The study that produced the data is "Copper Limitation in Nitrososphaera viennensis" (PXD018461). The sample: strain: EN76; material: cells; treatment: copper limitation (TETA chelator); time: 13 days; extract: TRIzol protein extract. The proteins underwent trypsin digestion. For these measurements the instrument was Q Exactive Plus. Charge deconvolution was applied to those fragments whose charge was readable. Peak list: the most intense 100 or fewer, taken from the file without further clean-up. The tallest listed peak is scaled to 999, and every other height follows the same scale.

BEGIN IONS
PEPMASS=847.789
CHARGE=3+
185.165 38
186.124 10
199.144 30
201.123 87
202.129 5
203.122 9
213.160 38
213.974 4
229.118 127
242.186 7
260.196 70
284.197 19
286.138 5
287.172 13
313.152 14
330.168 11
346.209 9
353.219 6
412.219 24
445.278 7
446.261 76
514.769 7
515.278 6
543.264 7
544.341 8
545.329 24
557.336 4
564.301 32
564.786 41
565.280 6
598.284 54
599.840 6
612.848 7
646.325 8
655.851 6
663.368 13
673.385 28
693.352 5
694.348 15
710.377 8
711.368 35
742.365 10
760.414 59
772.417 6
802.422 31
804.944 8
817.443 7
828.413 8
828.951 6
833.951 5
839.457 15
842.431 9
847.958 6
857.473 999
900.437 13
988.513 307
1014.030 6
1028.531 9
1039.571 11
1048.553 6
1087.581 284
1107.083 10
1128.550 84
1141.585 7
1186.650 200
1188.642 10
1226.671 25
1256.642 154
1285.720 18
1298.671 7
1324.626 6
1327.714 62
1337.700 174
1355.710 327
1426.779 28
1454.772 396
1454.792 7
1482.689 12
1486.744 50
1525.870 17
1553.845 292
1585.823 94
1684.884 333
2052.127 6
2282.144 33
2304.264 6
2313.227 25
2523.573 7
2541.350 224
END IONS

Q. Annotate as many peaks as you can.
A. 260.196 is y2 +IK | 446.261 is y4 +GE | 545.329 is y5 +V | 673.385 is y7 +GA | 760.414 is y8 +S | 857.473 is y9 +P | 988.513 is y10 +M | 1087.581 is y11 +V | 1186.650 is y12 +V | 1285.720 is y13 +V | 2313.227 is y22 | 229.118 is b2 +VE | 330.168 is b3 +T | 515.278 is b5 +GK | 646.325 is b6 +M | 802.422 is b7 +R | 1128.550 is b10 +PND | 1256.642 is b11 +K | 1355.710 is b12 +V | 1454.772 is b13 +V | 1553.845 is b14 +V | 1684.884 is b15 +M | 1048.553 is b20^2 | 2282.144 is b22 +GE | 1141.585 is b22^2 | 242.186 is y2-H2O | 839.457 is y9-H2O | 1337.700 is b12-H2O | 201.123 is a2 | 1327.714 is a12 | 1426.779 is a13 | 2541.350 is precursor | 186.124 is internal-GK | 199.144 is internal-VV | 286.138 is internal-VGE | 287.172 is internal-TGK | 313.152 is internal-PSGA | 412.219 is internal-PSGAV | 202.129 is a2 M+1

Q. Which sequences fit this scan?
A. VETGKMRPNDKVVVMPSGAVGEIK
Conf.: very high

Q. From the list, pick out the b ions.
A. b2, b3, b5, b6, b7, b10, b11, b12, b13, b14, b15, b20 and b22.

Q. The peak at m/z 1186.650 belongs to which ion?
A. The peak at m/z 1186.650 is y12: the last 12 residues (VVMPSGAVGEIK), charge 1+.